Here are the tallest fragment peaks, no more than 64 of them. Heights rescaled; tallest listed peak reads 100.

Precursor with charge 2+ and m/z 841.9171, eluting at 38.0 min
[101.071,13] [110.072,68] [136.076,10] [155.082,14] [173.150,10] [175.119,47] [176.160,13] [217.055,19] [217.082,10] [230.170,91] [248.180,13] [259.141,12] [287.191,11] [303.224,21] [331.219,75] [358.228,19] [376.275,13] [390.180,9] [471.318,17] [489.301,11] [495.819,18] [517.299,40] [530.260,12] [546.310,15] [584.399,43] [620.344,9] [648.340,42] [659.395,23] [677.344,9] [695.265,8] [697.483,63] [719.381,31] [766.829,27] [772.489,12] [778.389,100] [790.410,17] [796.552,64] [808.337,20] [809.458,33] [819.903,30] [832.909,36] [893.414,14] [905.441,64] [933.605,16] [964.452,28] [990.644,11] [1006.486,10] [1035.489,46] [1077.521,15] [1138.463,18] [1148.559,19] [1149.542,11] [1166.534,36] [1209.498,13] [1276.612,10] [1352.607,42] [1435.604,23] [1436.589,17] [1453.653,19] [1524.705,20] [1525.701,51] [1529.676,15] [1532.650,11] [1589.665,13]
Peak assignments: 175.119: y1 +R | 677.344: y6 | 778.389: y7 +T | 893.414: y8 +D | 964.452: y9 +A | 1035.489: y10 +A | 1166.534: y11 +M | 1352.607: y12 +W | 331.219: b1 +[TMT6plex]-T | 517.299: b2 +W | 648.340: b3 +M | 719.381: b4 +A | 790.410: b5 +A | 905.441: b6 +D | 1006.486: b7 +T | 1077.521: b8 +A | 1148.559: b9 +A | 1276.612: b10 +Q | 259.141: y2-NH3 | 390.180: y3-NH3 | 303.224: a1 | 489.301: a2 | 620.344: a3 | 832.909: parent-H2O++ | 217.082: internal DT | 101.071: immonium Q | 230.170: whole tag
Candidate: [TMT6plex]-TWMAADTAAQMTR (prob. 0.99)
Modified residues: a TMT 6/10/11-plex tag on the N-terminus
Calculated mass: 1681.8119 Da
Precursor error: +4.6 ppm
Explained intensity: 51%
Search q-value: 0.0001
Observed mass: 1681.820 Da

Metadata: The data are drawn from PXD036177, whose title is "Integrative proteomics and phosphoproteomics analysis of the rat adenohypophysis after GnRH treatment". The sample material stems from Rattus norvegicus. Conditions of this sample: material: adenohypophysis; multiplexed conditions: negative control and GnRH (gonadorelin) treated. For digestion, trypsin was used. The instrument was Q Exactive HF, and the fragmentation method was HCD.